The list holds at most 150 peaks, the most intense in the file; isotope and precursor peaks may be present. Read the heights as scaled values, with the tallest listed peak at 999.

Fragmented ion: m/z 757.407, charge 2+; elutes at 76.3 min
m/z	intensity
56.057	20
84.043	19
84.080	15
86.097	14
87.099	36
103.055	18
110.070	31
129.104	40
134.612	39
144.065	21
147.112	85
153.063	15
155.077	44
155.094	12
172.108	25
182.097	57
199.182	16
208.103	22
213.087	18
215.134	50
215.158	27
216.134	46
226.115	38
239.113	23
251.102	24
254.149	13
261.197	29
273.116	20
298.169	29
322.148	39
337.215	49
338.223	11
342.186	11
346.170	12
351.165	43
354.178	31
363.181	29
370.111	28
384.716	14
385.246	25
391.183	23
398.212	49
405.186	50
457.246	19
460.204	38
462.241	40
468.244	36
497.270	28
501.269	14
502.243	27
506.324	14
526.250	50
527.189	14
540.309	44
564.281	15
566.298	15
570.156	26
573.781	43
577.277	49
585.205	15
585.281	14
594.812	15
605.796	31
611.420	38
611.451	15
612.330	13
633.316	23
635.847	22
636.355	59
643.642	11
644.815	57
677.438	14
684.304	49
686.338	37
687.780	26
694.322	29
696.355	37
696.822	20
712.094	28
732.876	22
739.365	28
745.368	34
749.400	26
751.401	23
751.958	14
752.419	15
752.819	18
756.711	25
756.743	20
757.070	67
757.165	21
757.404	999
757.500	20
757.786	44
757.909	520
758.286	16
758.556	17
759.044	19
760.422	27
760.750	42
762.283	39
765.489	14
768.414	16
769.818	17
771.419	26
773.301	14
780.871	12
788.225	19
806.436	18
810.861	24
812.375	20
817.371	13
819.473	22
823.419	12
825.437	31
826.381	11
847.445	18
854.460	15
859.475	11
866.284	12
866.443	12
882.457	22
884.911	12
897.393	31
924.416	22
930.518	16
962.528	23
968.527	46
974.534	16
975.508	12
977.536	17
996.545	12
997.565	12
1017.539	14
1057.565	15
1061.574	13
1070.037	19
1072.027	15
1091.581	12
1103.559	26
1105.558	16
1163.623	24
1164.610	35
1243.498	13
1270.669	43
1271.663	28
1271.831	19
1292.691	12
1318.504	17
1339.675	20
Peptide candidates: none found
Precursor neutral mass: 1512.799 Da

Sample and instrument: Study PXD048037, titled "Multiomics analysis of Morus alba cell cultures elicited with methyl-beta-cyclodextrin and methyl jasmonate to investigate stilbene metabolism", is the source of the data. The sample comes from Morus alba. Experimental condition: material: suspension culture cells; extract: total protein, phenol extraction, tryptic digest; treatment: control (unelicited); time: 72 h. Proteins were digested with trypsin. Instrument: 6550 iFunnel Q-TOF LC/MS (fragmentation by CID).